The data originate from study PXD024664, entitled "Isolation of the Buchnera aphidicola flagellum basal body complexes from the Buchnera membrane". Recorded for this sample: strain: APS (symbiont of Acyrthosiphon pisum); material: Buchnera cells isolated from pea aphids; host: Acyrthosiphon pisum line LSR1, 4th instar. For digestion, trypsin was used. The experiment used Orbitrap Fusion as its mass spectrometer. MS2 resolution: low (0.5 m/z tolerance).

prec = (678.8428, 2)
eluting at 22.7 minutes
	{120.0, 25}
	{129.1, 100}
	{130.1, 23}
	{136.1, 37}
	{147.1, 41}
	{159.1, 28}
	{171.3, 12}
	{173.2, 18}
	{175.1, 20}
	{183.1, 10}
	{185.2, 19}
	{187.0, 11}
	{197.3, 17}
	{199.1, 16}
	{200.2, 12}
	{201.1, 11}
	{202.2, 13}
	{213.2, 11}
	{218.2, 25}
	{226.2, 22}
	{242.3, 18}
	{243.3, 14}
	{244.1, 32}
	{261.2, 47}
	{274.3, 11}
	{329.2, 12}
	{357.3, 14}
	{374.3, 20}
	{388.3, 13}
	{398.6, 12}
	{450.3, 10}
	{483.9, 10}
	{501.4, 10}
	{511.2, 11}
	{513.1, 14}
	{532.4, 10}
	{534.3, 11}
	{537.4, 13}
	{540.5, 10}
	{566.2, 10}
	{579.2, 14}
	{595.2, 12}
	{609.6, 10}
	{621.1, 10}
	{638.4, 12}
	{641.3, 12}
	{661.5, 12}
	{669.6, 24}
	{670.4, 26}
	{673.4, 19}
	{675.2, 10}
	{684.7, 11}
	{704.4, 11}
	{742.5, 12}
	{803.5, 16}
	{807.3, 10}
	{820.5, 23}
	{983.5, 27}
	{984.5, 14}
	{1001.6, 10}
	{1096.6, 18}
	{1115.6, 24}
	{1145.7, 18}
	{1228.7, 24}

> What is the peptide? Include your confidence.
KIDNSDFYINK
Confidence in the match: confident

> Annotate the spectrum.
| m/z | ion |
|---|---|
| 147.1 | y1 |
| 261.2 | y2 |
| 374.3 | y3 |
| 537.4 | y4 |
| 1115.6 | y9 |
| 1228.7 | y10 |
| 242.3 | b2 |
| 357.3 | b3 |
| 673.4 | b6 |
| 820.5 | b7 |
| 983.5 | b8 |
| 1096.6 | b9 |
| 129.1 | y1-H2O |
| 244.1 | y2-NH3 |
| 803.5 | b7-NH3 |
| 120.0 | immonium F |
| 136.1 | immonium Y |
| 984.5 | b8 isotope |